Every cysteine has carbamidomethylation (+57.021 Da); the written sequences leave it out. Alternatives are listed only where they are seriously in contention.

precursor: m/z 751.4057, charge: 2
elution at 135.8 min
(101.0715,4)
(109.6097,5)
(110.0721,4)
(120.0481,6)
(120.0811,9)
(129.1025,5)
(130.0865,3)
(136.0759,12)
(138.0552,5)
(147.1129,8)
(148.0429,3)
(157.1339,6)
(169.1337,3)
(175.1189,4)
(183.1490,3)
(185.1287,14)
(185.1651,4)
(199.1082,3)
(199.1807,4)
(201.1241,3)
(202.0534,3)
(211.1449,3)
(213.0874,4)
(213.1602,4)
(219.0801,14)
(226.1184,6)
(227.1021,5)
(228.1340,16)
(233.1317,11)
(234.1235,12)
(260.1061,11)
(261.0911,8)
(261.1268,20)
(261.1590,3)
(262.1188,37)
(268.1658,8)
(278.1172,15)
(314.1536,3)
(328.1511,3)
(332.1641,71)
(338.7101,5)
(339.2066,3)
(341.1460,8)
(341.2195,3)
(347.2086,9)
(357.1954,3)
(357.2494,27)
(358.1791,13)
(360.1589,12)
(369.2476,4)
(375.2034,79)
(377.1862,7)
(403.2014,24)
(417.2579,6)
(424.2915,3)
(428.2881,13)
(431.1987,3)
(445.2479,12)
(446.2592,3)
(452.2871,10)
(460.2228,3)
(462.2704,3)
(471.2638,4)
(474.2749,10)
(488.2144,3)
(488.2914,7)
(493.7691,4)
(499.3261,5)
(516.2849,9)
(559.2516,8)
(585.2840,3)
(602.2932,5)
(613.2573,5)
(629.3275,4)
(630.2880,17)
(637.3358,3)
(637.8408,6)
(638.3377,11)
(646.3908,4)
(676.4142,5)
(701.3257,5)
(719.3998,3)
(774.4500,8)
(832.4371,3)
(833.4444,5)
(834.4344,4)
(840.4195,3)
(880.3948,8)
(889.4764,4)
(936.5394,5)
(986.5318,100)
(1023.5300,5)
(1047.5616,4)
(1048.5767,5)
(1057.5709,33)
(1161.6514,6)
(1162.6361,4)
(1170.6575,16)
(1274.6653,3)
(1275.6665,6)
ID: IAM[+15.9949]LAPDQFAAPLK [0.99]
Modified residues: oxidation on M3; Chemical formula: C69H112N16O19S; Calculated mass: 1500.8010 Da; Intensity explained: 46%; Bond coverage: 11 of 13; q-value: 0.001; Taxon: Gallus gallus; Observed mass: 1500.797 Da; Peptide ends: one end was not made by the enzyme
Annotated peaks:
- immonium Q, 101.07
- immonium F, 120.08
- y(1)-H2O, 129.10
- y(1)-NH3, 130.09
- y(1), 147.11
- a(2), 157.13
- b(2), 185.13
- b(3)-CH4SO, 268.17
- b(3)-H2O, 314.15
- b(3), 332.16
- int(PDQ), 341.15
- y(3), 357.25
- int(AM[+15.9949]LA), 403.20
- y(4), 428.29
- b(4), 445.25
- b(5)-CH4SO, 452.29
- int(PDQF), 488.21
- a(5), 488.29
- y(9)++, 493.77
- y(5), 499.33
- b(5), 516.28
- int(PDQFA), 559.25
- int(PDQFAA), 630.29
- y(6), 646.39
- y(7), 774.45
- y(8), 889.48
- y(9), 986.53
- y(10), 1057.57
- y(11), 1170.66

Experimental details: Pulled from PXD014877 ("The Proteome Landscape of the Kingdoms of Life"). The sample: organism: Gallus gallus; fraction: high-pH fraction 7. enzyme=trypsin. Instrument: Q Exactive (fragmentation by HCD).